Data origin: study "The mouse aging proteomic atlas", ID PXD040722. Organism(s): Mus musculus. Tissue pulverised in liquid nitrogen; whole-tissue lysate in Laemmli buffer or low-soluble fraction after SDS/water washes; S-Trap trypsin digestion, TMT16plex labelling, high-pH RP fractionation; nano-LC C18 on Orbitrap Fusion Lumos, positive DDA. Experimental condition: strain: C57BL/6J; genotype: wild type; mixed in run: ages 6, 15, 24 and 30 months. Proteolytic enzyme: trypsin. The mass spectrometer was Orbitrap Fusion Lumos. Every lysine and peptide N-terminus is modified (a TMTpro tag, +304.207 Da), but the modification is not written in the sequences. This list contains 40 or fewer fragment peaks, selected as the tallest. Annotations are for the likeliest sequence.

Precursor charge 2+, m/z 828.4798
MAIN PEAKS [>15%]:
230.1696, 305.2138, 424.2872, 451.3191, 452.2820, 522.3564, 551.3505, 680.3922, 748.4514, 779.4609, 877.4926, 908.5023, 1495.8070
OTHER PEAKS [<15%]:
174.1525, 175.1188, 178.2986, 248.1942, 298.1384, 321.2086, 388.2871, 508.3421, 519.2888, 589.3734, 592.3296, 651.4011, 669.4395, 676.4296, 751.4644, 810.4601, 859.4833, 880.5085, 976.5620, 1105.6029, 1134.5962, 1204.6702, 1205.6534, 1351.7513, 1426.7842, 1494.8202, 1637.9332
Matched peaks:
- y1, 451.3191
- y2, 522.3564
- y3, 651.4011
- y4, 748.4514
- y5, 877.4926
- y6, 976.5620
- y7, 1105.6029
- y8, 1204.6702
- b1, 452.2820
- b2, 551.3505
- b3, 680.3922
- b4, 779.4609
- b5, 908.5023
- b7, 1134.5962
- y5-H2O, 859.4833
- a1, 424.2872
- a4, 751.4644
- a5, 880.5085
- int(PEA), 298.1384
- tag ion, 305.2138
Proposed sequence: FVEVEPEAK
Confidence: 0.99
PTMs: only the fixed ones; Chemical formula: C64[13C]14H124N12[15N]4O22; Calculated mass: 1654.9427 Da; Precursor mass error: +1.4 ppm; Backbone bonds with an ion: 8 of 8; Protein: Sorting and assembly machinery component 50 homolog (Samm50, Q8BGH2); Protein positions: 28-36; Stretches of unproven order: none